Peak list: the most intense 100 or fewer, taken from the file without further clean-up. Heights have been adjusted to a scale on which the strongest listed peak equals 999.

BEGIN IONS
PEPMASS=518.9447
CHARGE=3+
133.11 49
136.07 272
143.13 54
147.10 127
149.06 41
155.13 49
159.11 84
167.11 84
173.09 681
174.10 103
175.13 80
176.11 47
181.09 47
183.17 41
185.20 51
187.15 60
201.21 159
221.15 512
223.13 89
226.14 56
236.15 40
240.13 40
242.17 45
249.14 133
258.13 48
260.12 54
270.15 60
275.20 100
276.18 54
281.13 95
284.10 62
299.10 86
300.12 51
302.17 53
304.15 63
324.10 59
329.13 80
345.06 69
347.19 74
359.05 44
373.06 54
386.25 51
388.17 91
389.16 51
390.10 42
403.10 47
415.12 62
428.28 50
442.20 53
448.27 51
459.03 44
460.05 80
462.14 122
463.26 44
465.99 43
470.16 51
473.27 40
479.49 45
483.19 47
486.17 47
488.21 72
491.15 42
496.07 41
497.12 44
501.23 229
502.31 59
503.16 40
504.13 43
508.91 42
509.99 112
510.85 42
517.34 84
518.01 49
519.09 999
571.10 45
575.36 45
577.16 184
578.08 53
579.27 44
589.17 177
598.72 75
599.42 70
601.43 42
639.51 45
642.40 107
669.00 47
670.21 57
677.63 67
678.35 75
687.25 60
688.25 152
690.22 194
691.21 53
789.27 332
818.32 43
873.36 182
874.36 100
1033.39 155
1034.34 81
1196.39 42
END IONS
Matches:
1. TVASYC[+57.0215]GESVILKK (prob. 99%)
Modifications: carbamidomethylation on C6
Molecular formula: C68H115N17O22S
Theoretical neutral mass: 1553.8123 Da
Explained intensity: 28%
Measured neutral mass: 1553.812 Da
Stretches of unproven order: T1-V2, G7-E8, S9-V10
Assigned peaks: 136.07 (Y immonium), 147.10 (y1), 173.09 (a2), 201.21 (b2), 275.20 (y2), 359.05 (b4), 388.17 (y3), 501.23 (y4), 502.31 (y4 isotope), 504.13 (b5-H2O), 598.72 (y10++), 642.40 (y11++), 678.35 (y12++), 687.25 (y6), 873.36 (y8), 874.36 (y8 isotope), 1033.39 (y9), 1034.34 (y9 isotope), 1196.39 (y10)

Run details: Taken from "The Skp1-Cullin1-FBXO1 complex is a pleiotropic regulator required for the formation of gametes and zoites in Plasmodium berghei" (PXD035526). The sample was taken from Plasmodium berghei anka. Formaldehyde-fixed parasites lysed in RIPA, anti-HA magnetic bead immunoprecipitation, on-bead urea reduction/alkylation and trypsin digestion, C18 desalting; nanoLC-ESI-MS/MS DDA on Q Exactive Plus or Orbitrap Fusion Lumos, 90 min C18 gradient. Recorded for this sample: strain: ANKA; extract: anti-HA co-immunoprecipitation. The fragment scans are low resolution (about ±0.5 m/z).